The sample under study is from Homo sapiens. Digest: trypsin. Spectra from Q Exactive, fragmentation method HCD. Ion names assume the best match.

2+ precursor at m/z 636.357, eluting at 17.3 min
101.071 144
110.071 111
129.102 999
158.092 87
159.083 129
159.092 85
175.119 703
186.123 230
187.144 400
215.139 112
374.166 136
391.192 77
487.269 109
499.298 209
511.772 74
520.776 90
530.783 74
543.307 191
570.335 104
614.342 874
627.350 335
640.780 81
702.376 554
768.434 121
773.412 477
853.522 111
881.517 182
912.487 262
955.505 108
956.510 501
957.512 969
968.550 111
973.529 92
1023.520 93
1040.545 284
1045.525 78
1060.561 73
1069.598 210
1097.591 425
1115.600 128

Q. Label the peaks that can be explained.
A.
175.119 y1+ +R
391.192 y3+ +SE
702.376 y6+ +PTI
773.412 y7+ +A
215.139 b2+ +TL
499.298 b4+ +QR
570.335 b5+ +A
768.434 b7+ +PT
881.517 b8+ +I
968.550 b9+ +S
1097.591 b10+ +E
158.092 y1-NH3+
374.166 y3-NH3+
912.487 y8-NH3+
1040.545 y9-NH3+
520.776 y9-NH3++
187.144 a2+
853.522 a8+
1069.598 a10+
627.350 p-H2O++
101.071 immonium Q

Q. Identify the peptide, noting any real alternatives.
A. TLQRAPTISER
Estimated probability: 99%

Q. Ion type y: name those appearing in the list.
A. y1, y3, y6 and y7.

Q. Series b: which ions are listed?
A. b2, b4, b5, b7, b8, b9 and b10.

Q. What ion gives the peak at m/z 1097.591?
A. The annotation at m/z 1097.591 is b10+, which stands for the first 10 residues (TLQRAPTISE), charge 1+.

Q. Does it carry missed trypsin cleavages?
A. 1 skipped, after R4.